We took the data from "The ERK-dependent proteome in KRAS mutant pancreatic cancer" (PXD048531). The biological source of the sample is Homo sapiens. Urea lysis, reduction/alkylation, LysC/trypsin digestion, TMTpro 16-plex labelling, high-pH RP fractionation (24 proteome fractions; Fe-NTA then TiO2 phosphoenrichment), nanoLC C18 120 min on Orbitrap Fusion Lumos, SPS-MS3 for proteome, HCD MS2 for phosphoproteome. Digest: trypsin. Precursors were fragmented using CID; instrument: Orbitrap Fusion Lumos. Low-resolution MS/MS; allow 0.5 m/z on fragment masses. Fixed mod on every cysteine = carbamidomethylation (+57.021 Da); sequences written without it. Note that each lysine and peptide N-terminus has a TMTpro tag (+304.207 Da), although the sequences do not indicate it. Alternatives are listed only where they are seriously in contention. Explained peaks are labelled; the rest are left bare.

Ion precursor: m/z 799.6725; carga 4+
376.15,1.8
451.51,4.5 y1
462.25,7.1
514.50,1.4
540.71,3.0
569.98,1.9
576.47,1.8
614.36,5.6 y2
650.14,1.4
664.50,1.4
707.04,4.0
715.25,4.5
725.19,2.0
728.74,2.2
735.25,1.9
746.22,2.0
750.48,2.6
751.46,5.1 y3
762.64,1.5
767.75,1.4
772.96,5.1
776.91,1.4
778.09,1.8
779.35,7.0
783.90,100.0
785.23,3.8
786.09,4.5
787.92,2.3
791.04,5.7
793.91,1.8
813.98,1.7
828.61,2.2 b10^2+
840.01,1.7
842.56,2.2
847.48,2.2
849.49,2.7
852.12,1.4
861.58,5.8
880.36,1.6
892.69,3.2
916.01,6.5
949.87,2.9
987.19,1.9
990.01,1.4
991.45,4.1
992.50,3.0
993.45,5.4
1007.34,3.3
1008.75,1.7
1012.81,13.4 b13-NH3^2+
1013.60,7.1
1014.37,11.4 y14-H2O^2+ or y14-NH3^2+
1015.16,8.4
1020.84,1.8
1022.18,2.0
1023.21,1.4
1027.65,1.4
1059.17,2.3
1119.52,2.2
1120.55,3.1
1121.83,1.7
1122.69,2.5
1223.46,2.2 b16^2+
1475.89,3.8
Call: KLTEAM(ox)GGGWQQEQFEHYK
P(correct): 0.99
Modified residues: oxidation on M6; Elemental formula: C125[13C]21H222N30[15N]6O41S; Share of listed intensity explained: 14%; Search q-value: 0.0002; Protein match: Switch-associated protein 70 (SWAP70, Q9UH65); Observed mass: 3194.661 Da; Order not fixed by the main ion series: K1-W10, Q11-E16